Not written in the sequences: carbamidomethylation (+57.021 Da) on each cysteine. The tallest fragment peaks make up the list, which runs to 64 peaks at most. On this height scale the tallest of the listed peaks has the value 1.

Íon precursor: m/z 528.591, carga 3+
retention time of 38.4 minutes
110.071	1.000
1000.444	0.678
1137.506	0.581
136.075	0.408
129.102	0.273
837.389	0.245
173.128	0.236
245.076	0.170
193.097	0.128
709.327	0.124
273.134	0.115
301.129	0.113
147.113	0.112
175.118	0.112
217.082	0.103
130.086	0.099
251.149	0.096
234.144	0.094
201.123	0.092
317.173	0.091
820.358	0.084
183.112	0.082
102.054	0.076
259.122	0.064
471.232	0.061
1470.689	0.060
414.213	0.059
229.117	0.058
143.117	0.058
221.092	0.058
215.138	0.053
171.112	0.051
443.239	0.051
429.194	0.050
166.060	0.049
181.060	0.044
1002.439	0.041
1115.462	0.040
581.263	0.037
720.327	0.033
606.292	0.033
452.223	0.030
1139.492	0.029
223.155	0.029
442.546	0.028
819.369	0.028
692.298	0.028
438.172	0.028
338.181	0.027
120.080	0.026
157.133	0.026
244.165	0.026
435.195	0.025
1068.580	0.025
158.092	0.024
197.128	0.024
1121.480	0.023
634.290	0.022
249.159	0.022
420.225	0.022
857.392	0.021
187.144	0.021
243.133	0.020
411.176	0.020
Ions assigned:
- 175.12: y1 +R
- 338.18: y2 +Y
- 452.22: y3 +N
- 581.26: y4 +E
- 709.33: y5 +Q
- 837.39: y6 +Q
- 1000.44: y7 +Y
- 1137.51: y8 +H
- 1470.69: y11 +GYI
- 171.11: b2 +IG
- 158.09: y1-17
- 435.20: y3-17
- 692.30: y5-17
- 819.37: y6-18
- 820.36: y6-17
- 143.12: a2
- 193.10: internal GY-28
- 221.09: internal GY
- 223.16: internal IH-28
- 251.15: internal IH
- 273.13: internal HY-28
- 301.13: internal HY
- 414.21: internal YIH
- 471.23: internal GYIH
- 102.05: imm E
- 110.07: imm H
- 136.08: imm Y
Putative peptide: IGYIHYQQENYR (0.99)
Formula: C72H102N20O21 | Source protein: Tetratricopeptide repeat protein (HMPREF9195_01584, A0AA87NQ19) | Position in protein: 1023-1034 | Neutral mass: 1582.751 Da

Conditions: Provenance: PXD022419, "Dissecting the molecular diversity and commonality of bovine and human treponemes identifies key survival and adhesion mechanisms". Conditions of this sample: material: cell pellet. Protein digestion was performed with trypsin. Note that the instrument was Q Exactive.